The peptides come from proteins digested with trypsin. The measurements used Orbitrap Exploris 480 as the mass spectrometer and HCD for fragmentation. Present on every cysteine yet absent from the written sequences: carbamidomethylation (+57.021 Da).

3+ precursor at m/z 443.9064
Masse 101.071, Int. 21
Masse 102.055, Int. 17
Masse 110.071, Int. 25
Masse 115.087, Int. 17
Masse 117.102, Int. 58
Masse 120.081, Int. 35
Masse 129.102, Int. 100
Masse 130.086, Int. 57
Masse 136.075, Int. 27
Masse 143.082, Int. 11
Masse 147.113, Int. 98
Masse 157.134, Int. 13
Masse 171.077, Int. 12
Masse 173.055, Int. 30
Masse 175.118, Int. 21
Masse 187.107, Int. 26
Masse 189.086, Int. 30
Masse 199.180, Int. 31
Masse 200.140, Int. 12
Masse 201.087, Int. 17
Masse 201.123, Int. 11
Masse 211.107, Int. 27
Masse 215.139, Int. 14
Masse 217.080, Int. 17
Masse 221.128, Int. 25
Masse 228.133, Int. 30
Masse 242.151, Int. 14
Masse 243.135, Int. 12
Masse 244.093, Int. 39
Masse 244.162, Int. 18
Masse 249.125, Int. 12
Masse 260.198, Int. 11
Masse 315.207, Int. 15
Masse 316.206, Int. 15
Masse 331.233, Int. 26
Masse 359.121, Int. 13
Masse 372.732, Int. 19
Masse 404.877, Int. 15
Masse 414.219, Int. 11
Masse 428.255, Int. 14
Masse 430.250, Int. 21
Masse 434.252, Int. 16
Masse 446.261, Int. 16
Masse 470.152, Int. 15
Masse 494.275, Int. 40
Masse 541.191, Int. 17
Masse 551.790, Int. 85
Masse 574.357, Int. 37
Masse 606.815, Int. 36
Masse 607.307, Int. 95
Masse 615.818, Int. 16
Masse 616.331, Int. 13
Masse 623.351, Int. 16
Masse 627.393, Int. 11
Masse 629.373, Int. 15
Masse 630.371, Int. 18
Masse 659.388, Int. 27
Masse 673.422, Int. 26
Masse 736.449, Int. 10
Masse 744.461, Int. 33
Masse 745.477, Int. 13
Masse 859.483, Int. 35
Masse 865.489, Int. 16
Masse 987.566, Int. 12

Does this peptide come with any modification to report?
Modifications to report: none.

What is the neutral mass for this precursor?
1328.697 Da, calculated as (m/z − 1.00728) × 3.

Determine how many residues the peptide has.
Residues: 13.

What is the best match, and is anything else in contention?
VQDGADAVKDALK
Confidence: high, 99%

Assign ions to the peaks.
y_1-H2O at 129.102; y_1 at 147.113; y_12-NH3²⁺ at 607.307; y_11²⁺ at 551.790; y_1-NH3 at 130.086; y_10²⁺ at 494.275; internal QD at 244.093; y_5 at 574.357; y_12-H2O²⁺ at 606.815; y_8 at 859.483; y_7 at 744.461; internal DG at 173.055; b_2 at 228.133; b_2-NH3 at 211.107; y_3 at 331.233; y_6 at 673.422; immonium Q at 101.071; y_8²⁺ at 430.250; y_7²⁺ at 372.732; y_12²⁺ at 615.818; y_4 at 446.261; y_4-H2O at 428.255; internal DGAD at 359.121; a_2 at 200.140; y_2 at 260.198

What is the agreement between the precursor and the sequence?
By calculation the m/z is 443.9051, which means an error of +2.8 ppm.